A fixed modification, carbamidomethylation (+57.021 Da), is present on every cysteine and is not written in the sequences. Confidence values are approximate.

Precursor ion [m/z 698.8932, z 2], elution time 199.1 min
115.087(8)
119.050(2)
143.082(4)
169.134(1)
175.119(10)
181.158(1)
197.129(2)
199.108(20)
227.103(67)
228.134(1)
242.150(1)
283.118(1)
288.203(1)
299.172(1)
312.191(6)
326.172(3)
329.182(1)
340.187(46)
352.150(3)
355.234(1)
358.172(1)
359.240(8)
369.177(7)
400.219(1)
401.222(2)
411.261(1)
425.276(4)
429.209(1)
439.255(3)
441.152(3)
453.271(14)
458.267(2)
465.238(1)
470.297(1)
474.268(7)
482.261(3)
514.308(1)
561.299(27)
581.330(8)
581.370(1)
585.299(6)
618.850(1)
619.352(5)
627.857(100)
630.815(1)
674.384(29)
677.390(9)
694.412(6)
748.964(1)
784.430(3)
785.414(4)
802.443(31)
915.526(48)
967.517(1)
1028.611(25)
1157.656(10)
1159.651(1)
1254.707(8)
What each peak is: 175.119 -> y1+ +R | 288.203 -> y2+ +L | 359.240 -> y3+ +A | 474.268 -> y4+ +D | 561.299 -> y5+ +S | 674.384 -> y6+ +L | 802.443 -> y7+ +Q | 915.526 -> y8+ +L | 458.267 -> y8++ | 1028.611 -> y9+ +I | 1157.656 -> y10+ +E | 1254.707 -> y11+ +P | 627.857 -> y11++ | 143.082 -> b1+ +[Carbamyl]-V | 369.177 -> b3+ +PE | 482.261 -> b4+ +I | 329.182 -> y6-NH3++ | 784.430 -> y7-H2O+ | 785.414 -> y7-NH3+ | 618.850 -> y11-H2O++ | 115.087 -> a1+ | 199.108 -> internal PE-CO | 227.103 -> internal PE | 242.150 -> internal LQ | 340.187 -> internal PEI | 355.234 -> internal ILQ | 453.271 -> internal PEIL | 581.330 -> internal PEILQ | 694.412 -> internal PEILQL
Possible peptides:
1. [Carbamyl]-VPEILQLSDALR (very strong)
Modified residues: carbamylation on the N-terminus; Intensity explained: 88%; Backbone bonds with an ion: 11 of 11; Source protein: Cysteine--tRNA ligase, cytoplasmic (CARS1, P49589); Protein's organism: Homo sapiens; Observed mass: 1395.772 Da

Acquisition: The sample originates from Homo sapiens. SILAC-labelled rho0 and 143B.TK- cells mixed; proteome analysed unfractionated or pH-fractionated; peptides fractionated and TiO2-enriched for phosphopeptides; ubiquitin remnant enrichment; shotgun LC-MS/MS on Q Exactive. Sample conditions: material: cells; strain: 143B.TK- and its rho0 derivative (mixed); method: SILAC labelling, Q Exactive; silac mix: rho0 cells versus parental 143B.TK- cells. Digestion of the proteins employed trypsin. Fragmentation was carried out by HCD.